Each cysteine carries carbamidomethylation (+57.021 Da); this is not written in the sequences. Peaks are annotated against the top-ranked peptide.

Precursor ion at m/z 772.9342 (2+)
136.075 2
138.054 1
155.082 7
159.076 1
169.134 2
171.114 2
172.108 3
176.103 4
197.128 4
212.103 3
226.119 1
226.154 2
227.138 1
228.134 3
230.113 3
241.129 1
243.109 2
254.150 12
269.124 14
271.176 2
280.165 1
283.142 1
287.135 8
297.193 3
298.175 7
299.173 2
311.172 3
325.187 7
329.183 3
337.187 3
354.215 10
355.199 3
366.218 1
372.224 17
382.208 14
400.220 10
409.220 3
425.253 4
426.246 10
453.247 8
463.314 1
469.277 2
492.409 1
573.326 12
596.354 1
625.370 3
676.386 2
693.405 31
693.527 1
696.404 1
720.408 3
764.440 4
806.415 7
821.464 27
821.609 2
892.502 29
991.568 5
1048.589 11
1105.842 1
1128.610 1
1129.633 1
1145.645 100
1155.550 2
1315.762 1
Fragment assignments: 426.246 is y4, 596.354 is y6, 693.405 is y7, 764.440 is y8, 821.464 is y9, 892.502 is y10, 991.568 is y11, 1048.589 is y12, 1145.645 is y13, 573.326 is y13^2, 230.113 is b3, 287.135 is b4, 400.220 is b5, 409.220 is y4-NH3, 1128.610 is y13-NH3, 212.103 is b3-H2O, 269.124 is b4-H2O, 382.208 is b5-H2O, 372.224 is a5, 155.082 is internal PG, 159.076 is internal TG, 171.114 is internal GL, 226.119 is internal GAP, 228.134 is internal GVA, 254.150 is internal PGV, 283.142 is internal GAPG, 299.173 is internal VAGA, 325.187 is internal GLPG, 453.247 is internal PGVAGA
Top candidate: GATGLPGVAGAPGLPGPR
ID confidence: 0.99
Formula: C68H113N21O20 | Bonds covered: 11 of 17 | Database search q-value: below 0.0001 | Source protein: Collagen alpha-2(I) chain (Col1a2, Q01149) | Location: 316-333 | Order taken from the database: G1-T3, G13-L14, P15-R18

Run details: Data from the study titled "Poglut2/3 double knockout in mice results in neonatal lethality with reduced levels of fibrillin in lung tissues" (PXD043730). Source organism: Mus musculus. Digestion enzyme: trypsin. Fragmentation by HCD; spectra measured on Q Exactive.